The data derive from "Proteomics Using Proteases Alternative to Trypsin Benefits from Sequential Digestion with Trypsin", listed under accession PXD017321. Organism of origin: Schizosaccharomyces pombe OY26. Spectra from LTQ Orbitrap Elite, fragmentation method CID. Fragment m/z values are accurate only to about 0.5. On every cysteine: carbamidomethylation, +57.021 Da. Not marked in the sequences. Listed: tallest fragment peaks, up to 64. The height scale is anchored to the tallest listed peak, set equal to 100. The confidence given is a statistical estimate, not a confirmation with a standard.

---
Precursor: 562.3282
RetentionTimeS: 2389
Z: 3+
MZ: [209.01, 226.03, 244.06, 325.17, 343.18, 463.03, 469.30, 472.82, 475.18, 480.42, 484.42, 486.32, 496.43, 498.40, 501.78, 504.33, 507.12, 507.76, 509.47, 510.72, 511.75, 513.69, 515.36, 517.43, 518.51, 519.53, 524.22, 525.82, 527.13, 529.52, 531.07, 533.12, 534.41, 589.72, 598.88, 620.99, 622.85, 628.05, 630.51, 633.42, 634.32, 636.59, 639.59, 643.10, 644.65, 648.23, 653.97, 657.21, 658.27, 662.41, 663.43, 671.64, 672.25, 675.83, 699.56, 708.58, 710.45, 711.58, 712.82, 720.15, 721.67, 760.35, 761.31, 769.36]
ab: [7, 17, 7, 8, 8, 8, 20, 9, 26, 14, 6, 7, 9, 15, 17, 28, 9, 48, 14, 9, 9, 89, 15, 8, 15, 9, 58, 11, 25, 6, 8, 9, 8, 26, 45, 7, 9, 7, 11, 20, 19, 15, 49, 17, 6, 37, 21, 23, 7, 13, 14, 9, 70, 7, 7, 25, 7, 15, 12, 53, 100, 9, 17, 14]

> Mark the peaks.
721.67 -> y13^2, 672.25 -> y12^2, 524.22 -> y14^3, 720.15 -> b13^2, 598.88 -> b11^2, 527.13 -> b5 or b9^2, 633.42 -> y6, 501.78 -> y9^2, 226.03 -> b2-18, 761.31 -> y7, 636.59 -> y11^2, 769.36 -> b14^2, 463.03 -> b8^2, 343.18 -> b3, 325.17 -> b3-18, 244.06 -> b2

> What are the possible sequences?
DKVALRQLKGSNKVE
Confidence: 99%

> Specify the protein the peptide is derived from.
DNA-directed RNA polymerase I subunit rpa1 (rpa1, P15398), residues 1410 to 1424.

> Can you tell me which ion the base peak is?
The ion observed at m/z 721.67 is y13^2. It represents the last 13 residues (VALRQLKGSNKVE), charge 2+.

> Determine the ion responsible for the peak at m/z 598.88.
The ion observed at m/z 598.88 is b11^2. It represents the first 11 residues (DKVALRQLKGS), charge 2+.

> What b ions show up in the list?
b2, b3, b8, b11, b13 and b14.